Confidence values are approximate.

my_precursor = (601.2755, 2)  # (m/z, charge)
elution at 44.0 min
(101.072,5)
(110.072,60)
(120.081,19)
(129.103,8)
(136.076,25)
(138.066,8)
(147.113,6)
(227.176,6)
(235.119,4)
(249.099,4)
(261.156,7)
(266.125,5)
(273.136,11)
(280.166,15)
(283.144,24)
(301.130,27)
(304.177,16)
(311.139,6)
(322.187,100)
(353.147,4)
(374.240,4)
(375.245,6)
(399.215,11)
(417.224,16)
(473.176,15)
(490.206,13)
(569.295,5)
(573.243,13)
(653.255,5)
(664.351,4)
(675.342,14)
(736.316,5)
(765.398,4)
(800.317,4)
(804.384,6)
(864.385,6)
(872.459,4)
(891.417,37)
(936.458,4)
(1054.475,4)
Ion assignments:
891.417,y9
136.076,Y immonium
283.144,a2
120.081,F immonium
675.342,y7
311.139,b2
804.384,y8
653.255,b6-H2O
1054.475,y10
Best match: FYSEGSTGTPR (confidence 90%)
Theoretical neutral mass: 1200.5411 Da
Share of listed intensity explained: 26%
Bonds covered: 4 of 10
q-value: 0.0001
Order not shown by the fragments: G5-R11

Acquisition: Digest: trypsin. Peptide fragmentation: HCD.